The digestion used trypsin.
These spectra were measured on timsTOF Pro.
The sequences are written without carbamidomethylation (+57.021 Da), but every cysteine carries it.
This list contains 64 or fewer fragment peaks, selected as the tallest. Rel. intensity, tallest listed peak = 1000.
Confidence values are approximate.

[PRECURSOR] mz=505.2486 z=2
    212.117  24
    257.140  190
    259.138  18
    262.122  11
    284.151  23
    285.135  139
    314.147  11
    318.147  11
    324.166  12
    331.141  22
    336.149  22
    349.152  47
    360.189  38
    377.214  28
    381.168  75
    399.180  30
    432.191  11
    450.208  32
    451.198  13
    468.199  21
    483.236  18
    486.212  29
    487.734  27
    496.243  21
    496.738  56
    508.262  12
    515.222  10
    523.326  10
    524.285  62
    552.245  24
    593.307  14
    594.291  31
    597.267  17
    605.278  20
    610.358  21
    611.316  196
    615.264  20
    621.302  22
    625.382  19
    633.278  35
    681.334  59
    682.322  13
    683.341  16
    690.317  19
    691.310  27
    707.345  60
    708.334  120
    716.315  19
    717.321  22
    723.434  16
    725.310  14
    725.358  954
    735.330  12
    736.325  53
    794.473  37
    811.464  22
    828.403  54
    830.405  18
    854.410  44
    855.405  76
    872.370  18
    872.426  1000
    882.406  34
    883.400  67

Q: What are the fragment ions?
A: y3 +TTR at 377.214, y4 +F at 524.285, y5 +S at 611.316, y6 +N at 725.358, y7 +F at 872.426, b2 +HF at 285.135, b3 +N at 399.180, b4 +S at 486.212, b5 +F at 633.278, y2-17 at 259.138, y3-17 at 360.189, y5-18 at 593.307, y5-17 at 594.291, y6-18 at 707.345, y6-17 at 708.334, y7-18 at 854.410, y7-17 at 855.405, b3-18 at 381.168, b4-18 at 468.199, b5-18 at 615.264, b6-18 at 716.315, a2 at 257.140, precursor-18^2 at 496.243, precursor-17^2 at 496.738, int FNS-18 at 331.141, int FNS at 349.152

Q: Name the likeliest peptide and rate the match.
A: HFNSFTTR, 99%

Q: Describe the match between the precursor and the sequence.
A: Since the calculated m/z is 505.2461, the error works out to +4.9 ppm.